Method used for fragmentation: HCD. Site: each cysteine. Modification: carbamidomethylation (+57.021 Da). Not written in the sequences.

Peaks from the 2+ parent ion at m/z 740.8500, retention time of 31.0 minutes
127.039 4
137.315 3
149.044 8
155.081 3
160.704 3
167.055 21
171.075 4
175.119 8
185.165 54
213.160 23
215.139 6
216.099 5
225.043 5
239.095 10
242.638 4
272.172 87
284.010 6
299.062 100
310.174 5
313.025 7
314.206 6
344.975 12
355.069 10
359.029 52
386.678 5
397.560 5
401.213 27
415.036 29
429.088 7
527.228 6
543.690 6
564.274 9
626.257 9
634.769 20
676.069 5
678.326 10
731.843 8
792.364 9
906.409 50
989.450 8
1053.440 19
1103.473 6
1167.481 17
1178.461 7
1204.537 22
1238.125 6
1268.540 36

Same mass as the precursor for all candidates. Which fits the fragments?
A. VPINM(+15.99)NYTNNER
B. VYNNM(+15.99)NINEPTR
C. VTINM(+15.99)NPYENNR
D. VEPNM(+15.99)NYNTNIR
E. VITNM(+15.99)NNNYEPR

Answer E: VITNM(+15.99)NNNYEPR. Matched b and y ions per candidate: 1 for A, 1 for B, 7 for C, 1 for D and 14 for E.

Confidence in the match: near certain, 99%
Peak assignments:
175.119	y1+
185.165	a2+
213.160	b2+
215.139	internal IT
216.099	internal TN
272.172	y2+
314.206	b3+
401.213	y3+
527.228	y8++
564.274	y4+
626.257	y10-NH3++
634.769	y10++
678.326	y5+
731.843	precursor-H2O++
792.364	y6+
906.409	y7+
1053.440	y8+
1167.481	y9+
1204.537	y10-CH4SO+
1268.540	y10+